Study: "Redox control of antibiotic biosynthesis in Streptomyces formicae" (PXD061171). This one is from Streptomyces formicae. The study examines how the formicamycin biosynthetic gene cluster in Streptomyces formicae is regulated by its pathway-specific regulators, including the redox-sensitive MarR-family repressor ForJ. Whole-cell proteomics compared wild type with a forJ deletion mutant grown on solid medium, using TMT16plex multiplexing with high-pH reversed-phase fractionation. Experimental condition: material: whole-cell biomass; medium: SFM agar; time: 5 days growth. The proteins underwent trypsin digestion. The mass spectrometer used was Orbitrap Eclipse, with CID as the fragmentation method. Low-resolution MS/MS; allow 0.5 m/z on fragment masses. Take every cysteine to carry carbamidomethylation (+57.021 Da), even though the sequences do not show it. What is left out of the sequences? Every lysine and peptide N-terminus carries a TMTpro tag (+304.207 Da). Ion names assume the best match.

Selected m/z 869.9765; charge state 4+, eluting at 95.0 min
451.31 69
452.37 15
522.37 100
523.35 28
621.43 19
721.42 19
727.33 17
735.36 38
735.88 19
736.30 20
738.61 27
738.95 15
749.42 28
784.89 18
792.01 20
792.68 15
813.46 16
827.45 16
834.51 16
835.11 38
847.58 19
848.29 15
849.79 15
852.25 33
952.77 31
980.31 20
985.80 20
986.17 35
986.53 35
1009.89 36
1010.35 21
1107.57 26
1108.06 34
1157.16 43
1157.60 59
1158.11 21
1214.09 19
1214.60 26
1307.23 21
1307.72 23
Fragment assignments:
y1+ +K 451.31
y2+ +A 522.37
y3+ +V 621.43
b7++ 727.33
b8++ +E 792.01
b9++ +A 827.45
b13++ 1108.06
b14++ +V 1157.60
b15++ +N 1214.60
b16++ +W 1307.23
y5-NH3+ 847.58
y1+ iso1 452.37
y2+ iso1 523.35
Rank 1: NQKVDFIEAM(+15.99)WQVVNWQDVAK, 99%
PTMs: oxidation on M10 | Molecular formula: C140[13C]21H249N33[15N]6O43S | Error: +0.7 ppm | Share of listed intensity explained: 40% | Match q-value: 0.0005